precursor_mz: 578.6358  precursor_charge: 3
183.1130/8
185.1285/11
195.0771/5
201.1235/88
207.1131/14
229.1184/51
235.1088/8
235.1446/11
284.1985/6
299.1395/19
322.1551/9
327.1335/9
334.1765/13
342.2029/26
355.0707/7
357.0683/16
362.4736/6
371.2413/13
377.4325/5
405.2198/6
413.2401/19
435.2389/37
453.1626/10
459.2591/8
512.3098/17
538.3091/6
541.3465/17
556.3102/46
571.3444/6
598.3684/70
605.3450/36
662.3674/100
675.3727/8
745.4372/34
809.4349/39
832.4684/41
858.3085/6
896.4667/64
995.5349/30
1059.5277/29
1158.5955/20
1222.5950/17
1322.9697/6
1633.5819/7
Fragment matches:
m/z 322.1551: y2 +M(+15.99)R
m/z 435.2389: y3 +L
m/z 605.3450: y5 +GL
m/z 662.3674: y6 +G
m/z 809.4349: y7 +F
m/z 405.2198: y7(2+)
m/z 896.4667: y8 +S
m/z 1059.5277: y9 +Y
m/z 1222.5950: y10 +Y
m/z 229.1184: b2 +DL
m/z 342.2029: b3 +I
m/z 413.2401: b4 +A
m/z 512.3098: b5 +V
m/z 675.3727: b6 +Y
m/z 371.2413: y3-CH4SO
m/z 541.3465: y5-CH4SO
m/z 598.3684: y6-CH4SO
m/z 745.4372: y7-CH4SO
m/z 832.4684: y8-CH4SO
m/z 995.5349: y9-CH4SO
m/z 1158.5955: y10-CH4SO
m/z 201.1235: a2
m/z 185.1285: internal IA
m/z 207.1131: internal SF-CO
m/z 235.1088: internal SF
m/z 284.1985: internal IAV
m/z 299.1395: internal YY-CO
m/z 327.1335: internal YY
m/z 334.1765: internal AVY
Peptide call: DLIAVYYSFGGLLM(+15.99)R (99%)
Molecular formula: C81H124N18O22S | Theoretical neutral mass: 1732.8858 Da | Mass error: -0.1 ppm | Backbone bonds with an ion: 11 of 14 | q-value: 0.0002 | Protein match: DNA-directed RNA polymerases I, II, and III subunit RPABC3 (RPB8, P20436) | Species: Saccharomyces cerevisiae | Precursor neutral mass: 1732.886 Da

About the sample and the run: Sample from Saccharomyces cerevisiae. The sample: material: affinity pull-down eluate. Enzyme used for proteolysis: trypsin. The spectra were recorded on Orbitrap Fusion Lumos. Processing: isotope clusters collapsed and converted to charge 1; other peaks left as measured.